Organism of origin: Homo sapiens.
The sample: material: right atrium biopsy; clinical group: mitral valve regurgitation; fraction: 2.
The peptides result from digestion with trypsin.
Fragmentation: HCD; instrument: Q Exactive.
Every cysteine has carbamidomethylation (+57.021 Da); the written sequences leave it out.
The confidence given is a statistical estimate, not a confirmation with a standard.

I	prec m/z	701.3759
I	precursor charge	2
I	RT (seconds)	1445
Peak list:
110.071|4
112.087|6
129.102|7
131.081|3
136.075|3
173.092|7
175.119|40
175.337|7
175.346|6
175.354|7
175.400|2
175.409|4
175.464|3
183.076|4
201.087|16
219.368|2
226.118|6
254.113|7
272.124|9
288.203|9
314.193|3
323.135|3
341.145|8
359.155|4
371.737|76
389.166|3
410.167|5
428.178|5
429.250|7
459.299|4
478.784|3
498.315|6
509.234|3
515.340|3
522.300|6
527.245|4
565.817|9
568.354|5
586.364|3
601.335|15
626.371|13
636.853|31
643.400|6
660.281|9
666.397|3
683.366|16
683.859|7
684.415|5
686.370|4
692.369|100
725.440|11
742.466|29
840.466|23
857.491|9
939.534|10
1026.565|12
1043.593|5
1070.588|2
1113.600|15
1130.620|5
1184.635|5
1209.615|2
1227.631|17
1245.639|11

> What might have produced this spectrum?
EAASSVDVQALRR
Confidence: 99%

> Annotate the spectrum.
112.087 imm. R-NH3 | 173.092 a2 | 175.119 y1 | 183.076 b2-H2O | 201.087 b2 | 254.113 b3-H2O | 272.124 b3 | 314.193 y2-NH3 | 341.145 b4-H2O | 359.155 b4 | 371.737 y6^2 | 389.166 int SSVD | 428.178 b5-H2O | 429.250 y7^2 | 478.784 y8^2 | 498.315 y4-NH3 | 515.340 y4 | 522.300 y9^2 | 527.245 b6-H2O | 565.817 y10^2 | 601.335 y11^2 | 626.371 y5-NH3 | 636.853 y12^2 | 643.400 y5 | 660.281 b7 | 692.369 p-H2O^2 | 725.440 y6-NH3 | 742.466 y6 | 840.466 y7-NH3 | 857.491 y7 | 939.534 y8-NH3 | 1026.565 y9-NH3 | 1043.593 y9 | 1113.600 y10-NH3 | 1130.620 y10 | 1184.635 y11-NH3 | 1209.615 b12-H2O | 1227.631 b12

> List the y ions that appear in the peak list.
y1, y4, y5, y6, y7, y8, y9, y10, y11 and y12.